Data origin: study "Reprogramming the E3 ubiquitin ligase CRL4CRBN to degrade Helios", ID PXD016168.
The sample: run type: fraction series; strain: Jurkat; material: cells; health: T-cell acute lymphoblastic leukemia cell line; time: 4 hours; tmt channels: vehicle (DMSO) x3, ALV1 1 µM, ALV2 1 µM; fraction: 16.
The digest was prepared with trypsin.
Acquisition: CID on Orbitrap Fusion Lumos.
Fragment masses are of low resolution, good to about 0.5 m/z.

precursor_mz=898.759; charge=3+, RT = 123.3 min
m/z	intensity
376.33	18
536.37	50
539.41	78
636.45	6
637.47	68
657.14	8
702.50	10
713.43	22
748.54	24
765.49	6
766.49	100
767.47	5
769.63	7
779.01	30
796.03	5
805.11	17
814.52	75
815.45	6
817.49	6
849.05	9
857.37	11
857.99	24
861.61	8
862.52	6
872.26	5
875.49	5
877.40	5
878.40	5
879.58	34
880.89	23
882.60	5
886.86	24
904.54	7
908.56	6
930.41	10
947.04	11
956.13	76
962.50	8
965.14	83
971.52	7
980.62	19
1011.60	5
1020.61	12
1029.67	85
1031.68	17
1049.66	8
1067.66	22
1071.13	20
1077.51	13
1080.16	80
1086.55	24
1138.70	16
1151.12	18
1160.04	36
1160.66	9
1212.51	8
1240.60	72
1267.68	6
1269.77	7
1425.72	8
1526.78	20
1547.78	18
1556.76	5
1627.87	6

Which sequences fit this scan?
{"RPGEAEEMADPELMASTLETC[+57.0215]K[+229.1629]": "firm, 99%"}

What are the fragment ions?
mz,ion
376.33,y(1)
536.37,y(2)
637.47,y(3)
766.49,y(4)
879.58,y(5)
980.62,y(6)
1067.66,y(7)
1138.70,y(8)
805.11,y(12) 2+
971.52,b(9)
1086.55,b(10)
657.14,b(12) 2+
1425.72,b(13)
713.43,b(13) 2+
1556.76,b(14)
779.01,b(14) 2+
1627.87,b(15)
814.52,b(15) 2+
857.99,b(16) 2+
908.56,b(17) 2+
965.14,b(18) 2+
1029.67,b(19) 2+
1080.16,b(20) 2+
1160.04,b(21) 2+
861.61,y(5)-H2O
962.50,y(6)-H2O
1049.66,y(7)-H2O
796.03,y(12)-H2O 2+
882.60,b(8)-H2O
849.05,b(16)-H2O 2+
956.13,b(18)-H2O 2+
1020.61,b(19)-H2O 2+
1071.13,b(20)-H2O 2+
1151.12,b(21)-H2O 2+
767.47,y(4) isotope

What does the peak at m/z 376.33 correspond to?
m/z 376.33, ion y(1), the last residue (K), charge 1+.